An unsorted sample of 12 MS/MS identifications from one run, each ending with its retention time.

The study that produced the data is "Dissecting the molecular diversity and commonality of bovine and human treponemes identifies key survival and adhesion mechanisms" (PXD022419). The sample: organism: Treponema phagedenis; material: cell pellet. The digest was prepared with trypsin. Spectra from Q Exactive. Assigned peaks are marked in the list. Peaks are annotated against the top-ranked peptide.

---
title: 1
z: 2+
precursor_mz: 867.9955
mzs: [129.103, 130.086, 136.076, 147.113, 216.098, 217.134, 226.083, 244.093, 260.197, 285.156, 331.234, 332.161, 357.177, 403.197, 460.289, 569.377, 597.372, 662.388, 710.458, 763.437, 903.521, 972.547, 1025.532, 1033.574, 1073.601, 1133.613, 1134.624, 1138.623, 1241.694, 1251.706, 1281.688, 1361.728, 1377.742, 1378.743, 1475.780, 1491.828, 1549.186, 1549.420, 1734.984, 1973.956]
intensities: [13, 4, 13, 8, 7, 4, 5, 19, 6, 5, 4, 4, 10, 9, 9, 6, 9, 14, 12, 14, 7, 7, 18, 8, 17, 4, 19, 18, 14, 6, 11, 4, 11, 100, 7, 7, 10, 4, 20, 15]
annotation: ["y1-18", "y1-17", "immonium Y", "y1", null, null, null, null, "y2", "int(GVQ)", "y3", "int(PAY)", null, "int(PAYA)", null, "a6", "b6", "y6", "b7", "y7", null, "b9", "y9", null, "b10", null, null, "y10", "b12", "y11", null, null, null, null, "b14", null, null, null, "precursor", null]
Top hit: KAGVQIIFDTPAYAIK 99%
Likely co-fragmented peptide: NELPFTESLKDTIAR, 2+, precursor 867.46. Ions: b2 (244.093) | b3 (357.177) | y4 (460.289) | y8 (903.521) | y10 (1133.613) | y12 (1377.742)
Retention time: 55.4 min

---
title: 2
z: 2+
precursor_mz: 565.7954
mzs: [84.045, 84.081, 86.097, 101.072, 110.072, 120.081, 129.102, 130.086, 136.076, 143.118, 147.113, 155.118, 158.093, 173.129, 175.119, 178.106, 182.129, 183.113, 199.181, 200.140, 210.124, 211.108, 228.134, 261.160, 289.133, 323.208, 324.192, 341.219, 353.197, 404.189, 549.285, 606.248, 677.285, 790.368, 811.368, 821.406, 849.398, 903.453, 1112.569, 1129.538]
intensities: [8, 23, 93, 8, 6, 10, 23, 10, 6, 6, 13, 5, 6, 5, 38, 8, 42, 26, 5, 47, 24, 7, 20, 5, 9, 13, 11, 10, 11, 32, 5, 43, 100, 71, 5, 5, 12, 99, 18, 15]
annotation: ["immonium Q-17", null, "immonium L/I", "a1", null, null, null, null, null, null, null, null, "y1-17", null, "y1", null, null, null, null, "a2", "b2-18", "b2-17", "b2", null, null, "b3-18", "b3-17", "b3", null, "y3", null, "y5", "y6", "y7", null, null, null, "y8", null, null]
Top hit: QVLLASDNDR 99%
Retention time: 30.7 min

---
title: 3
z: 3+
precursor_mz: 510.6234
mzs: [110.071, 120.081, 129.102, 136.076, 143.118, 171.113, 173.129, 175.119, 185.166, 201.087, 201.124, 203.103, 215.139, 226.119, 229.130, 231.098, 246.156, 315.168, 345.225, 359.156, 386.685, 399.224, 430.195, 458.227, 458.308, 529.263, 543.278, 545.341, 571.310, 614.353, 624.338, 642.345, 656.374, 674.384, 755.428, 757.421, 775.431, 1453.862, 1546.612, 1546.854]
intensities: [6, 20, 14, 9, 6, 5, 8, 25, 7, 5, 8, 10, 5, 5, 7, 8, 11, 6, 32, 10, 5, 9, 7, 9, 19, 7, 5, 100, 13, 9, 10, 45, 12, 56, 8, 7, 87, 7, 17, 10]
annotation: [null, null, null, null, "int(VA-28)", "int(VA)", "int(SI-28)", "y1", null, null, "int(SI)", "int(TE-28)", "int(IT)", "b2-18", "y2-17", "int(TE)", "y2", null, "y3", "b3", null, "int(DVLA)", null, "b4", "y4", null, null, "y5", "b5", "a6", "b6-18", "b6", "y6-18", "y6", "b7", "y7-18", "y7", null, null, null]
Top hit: DKDVLAITESIVAR 98%
Retention time: 60.4 min

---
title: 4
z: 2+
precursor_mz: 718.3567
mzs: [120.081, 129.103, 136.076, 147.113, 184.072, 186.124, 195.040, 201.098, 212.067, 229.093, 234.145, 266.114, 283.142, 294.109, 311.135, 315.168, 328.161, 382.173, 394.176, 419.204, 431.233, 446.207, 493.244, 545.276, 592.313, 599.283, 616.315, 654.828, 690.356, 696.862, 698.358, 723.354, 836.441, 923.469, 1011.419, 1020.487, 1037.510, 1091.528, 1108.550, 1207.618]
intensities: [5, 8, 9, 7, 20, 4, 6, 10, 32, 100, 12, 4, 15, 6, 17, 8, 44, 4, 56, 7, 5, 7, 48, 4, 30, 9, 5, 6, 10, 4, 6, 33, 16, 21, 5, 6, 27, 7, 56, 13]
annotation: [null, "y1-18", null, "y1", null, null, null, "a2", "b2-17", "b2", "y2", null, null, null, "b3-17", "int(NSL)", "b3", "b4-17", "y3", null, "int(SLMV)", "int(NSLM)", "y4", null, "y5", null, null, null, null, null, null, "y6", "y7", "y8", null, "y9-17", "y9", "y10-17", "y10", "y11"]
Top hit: NNVANSLMVVC[Carbamidomethyl]SK 99%
Retention time: 45.9 min

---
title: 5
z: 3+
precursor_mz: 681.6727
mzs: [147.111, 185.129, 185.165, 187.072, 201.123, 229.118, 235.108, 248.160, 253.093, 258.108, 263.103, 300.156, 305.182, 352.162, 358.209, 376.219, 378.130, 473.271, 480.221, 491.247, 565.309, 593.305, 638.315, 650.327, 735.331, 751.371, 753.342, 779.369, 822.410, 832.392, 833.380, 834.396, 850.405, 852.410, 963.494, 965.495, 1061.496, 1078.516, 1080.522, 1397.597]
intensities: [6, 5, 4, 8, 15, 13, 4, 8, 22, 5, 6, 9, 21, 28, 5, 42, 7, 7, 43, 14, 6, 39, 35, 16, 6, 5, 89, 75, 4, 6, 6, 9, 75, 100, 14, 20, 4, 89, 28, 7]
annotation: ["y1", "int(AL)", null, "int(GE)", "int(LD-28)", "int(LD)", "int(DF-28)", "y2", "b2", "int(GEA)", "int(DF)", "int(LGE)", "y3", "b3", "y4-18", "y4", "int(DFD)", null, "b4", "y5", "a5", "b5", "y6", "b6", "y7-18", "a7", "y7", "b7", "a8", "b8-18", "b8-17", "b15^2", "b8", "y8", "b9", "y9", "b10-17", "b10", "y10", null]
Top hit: DHVQLGEALDIVDFDAGTK 99%
Retention time: 66.3 min

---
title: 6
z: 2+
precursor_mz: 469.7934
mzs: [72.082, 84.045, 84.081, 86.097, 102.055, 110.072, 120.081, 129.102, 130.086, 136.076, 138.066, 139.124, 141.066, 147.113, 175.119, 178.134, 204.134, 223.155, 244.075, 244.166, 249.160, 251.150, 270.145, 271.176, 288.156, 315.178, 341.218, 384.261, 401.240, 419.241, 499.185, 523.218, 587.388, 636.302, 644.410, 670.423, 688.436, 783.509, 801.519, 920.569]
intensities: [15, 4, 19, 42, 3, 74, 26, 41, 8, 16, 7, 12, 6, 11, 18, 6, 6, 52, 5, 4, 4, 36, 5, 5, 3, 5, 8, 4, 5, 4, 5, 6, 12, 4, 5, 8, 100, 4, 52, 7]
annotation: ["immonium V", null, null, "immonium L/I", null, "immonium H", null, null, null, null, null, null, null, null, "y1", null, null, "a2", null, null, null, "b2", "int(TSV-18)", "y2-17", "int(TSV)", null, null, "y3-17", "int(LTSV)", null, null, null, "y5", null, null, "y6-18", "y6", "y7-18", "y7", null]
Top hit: HLTSVLLR 99%
Retention time: 33.9 min

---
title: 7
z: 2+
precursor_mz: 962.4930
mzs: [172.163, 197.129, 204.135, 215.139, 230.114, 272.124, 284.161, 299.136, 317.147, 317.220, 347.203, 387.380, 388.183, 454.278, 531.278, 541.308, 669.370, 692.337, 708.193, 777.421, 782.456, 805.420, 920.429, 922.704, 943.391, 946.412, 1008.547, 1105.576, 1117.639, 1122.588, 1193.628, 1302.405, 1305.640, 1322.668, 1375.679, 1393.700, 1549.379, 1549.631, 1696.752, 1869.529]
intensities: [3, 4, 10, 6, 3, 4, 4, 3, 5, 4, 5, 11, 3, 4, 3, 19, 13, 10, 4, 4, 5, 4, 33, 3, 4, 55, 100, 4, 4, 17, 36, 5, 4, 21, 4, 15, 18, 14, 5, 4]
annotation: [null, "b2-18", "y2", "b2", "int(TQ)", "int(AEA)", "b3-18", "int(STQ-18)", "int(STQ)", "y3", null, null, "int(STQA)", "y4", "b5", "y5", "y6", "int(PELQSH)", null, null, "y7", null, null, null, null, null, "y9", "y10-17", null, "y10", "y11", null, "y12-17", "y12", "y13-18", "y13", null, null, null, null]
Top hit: ITSTQAEANPELQSHIGK 99%
Retention time: 32.2 min

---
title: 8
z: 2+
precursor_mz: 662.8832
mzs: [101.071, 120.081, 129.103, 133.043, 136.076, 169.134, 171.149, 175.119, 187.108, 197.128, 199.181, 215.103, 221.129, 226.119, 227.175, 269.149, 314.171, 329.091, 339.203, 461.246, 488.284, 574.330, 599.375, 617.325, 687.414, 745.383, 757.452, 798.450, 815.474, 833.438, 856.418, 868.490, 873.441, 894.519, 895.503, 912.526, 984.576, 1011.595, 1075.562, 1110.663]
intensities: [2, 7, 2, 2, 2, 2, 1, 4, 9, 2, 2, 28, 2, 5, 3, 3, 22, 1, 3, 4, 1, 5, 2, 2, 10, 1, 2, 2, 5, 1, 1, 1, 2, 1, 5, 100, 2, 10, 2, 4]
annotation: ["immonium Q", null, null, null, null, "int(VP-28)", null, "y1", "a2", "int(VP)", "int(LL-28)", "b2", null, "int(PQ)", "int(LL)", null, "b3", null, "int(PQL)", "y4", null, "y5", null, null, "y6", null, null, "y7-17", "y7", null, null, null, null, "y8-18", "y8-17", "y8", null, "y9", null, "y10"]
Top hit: DVVVPQLLTGQR 99%
Retention time: 58.2 min

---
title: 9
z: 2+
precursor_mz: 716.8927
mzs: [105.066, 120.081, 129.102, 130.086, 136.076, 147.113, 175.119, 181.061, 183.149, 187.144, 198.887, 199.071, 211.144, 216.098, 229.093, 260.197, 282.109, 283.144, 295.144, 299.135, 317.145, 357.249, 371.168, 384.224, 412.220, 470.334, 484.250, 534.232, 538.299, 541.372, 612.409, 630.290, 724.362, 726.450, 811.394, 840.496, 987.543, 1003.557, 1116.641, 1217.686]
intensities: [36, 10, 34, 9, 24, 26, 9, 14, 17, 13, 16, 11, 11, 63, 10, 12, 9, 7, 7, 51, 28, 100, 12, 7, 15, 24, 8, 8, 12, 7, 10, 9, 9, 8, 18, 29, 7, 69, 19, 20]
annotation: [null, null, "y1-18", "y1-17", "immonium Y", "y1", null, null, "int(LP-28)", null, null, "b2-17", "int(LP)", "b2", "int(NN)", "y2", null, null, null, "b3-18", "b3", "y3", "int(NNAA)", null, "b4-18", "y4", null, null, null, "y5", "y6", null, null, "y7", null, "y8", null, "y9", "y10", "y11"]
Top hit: SQTIYNNAALPLK 99%
Retention time: 46.1 min

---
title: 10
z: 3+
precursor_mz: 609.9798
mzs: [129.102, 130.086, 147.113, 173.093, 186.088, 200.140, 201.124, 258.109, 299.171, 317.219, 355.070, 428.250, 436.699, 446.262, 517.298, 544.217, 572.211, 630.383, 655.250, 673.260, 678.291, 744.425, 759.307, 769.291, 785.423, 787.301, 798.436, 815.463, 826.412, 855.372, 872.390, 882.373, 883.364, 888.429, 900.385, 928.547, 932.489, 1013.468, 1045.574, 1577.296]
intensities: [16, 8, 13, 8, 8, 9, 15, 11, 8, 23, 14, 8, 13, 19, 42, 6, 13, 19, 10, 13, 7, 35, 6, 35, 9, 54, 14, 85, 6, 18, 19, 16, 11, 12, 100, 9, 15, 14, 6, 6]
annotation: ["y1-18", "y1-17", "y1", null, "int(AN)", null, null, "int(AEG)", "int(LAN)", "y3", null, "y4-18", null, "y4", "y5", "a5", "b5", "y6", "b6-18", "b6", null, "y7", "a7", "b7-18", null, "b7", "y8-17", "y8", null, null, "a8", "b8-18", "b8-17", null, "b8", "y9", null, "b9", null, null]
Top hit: DGDFHTNLLANLAEGLK 99%
Retention time: 69.8 min

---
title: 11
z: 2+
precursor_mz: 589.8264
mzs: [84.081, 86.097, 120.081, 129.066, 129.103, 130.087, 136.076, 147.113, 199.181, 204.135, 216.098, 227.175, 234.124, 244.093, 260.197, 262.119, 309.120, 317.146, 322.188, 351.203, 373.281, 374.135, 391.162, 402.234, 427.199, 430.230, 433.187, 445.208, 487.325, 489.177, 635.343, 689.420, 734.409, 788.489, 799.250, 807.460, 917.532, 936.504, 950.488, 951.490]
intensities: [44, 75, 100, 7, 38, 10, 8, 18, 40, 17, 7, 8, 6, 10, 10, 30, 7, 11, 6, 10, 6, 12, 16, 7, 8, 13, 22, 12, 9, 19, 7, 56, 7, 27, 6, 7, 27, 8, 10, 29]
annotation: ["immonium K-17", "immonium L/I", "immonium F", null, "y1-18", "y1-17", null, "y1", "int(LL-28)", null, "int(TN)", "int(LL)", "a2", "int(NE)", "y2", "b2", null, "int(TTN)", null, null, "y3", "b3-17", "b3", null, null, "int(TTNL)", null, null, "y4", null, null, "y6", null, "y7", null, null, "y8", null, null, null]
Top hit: FNEVTTNLLK 99%
Retention time: 46.6 min

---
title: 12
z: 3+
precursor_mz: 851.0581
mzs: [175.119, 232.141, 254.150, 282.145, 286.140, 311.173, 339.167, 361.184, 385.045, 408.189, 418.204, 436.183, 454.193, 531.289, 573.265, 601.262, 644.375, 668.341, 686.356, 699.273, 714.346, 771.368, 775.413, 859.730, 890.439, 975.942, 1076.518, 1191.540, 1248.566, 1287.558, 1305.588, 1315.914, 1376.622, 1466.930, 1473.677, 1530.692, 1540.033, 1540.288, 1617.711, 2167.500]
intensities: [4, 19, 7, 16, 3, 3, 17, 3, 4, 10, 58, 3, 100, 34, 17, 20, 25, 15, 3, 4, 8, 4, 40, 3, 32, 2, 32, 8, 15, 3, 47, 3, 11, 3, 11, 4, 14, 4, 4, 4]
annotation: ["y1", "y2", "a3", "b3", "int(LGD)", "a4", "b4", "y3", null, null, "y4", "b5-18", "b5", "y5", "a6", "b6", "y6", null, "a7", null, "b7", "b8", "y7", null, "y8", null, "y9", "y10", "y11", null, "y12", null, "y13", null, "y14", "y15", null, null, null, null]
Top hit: [Gln->pyro-Glu]-QGLGDFIGYSGPAGGDWDMLIGEGR 99%
Retention time: 93.6 min